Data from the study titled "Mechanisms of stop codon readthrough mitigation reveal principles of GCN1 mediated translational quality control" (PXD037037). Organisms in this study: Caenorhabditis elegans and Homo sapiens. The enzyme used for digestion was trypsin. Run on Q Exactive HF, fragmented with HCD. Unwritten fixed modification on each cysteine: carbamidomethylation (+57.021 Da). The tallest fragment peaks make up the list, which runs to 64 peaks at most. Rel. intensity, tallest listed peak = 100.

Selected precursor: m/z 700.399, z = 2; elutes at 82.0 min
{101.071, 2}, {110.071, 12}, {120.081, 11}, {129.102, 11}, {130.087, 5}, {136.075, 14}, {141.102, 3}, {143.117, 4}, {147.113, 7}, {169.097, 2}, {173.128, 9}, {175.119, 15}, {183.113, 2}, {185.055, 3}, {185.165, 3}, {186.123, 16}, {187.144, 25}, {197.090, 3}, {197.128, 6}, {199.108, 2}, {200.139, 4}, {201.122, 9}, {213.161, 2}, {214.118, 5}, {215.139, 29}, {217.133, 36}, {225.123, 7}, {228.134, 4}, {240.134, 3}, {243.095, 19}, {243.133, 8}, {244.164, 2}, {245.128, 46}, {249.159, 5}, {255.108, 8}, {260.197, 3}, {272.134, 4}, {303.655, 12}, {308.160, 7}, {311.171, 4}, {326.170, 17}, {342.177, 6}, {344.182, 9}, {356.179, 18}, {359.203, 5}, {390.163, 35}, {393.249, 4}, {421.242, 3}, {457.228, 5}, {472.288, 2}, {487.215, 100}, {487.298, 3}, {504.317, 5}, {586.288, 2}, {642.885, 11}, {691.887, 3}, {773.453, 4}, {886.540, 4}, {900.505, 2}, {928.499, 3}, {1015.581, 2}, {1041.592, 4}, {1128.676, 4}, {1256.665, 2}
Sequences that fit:
1. DRIEITSLLPSR - 99%
Mods: none
Monoisotopic mass: 1398.7831 Da
Bond coverage: 8 of 11
Protein: Nucleoporin Nup43 (NUP43, Q8NFH3)
Species: Homo sapiens
Neutral mass: 1398.783 Da
Interpreted peaks: y1+ (175.119), y2-NH3+ (245.128), b2-NH3+ (255.108), b2+ (272.134), y3-NH3+ (342.177), y3+ (359.203), y4+ (472.288), y11++ (642.885), prec-NH3++ (691.887), y7+ (773.453), y8+ (886.540), b8+ (928.499), y9+ (1015.581), b9+ (1041.592), y10+ (1128.676)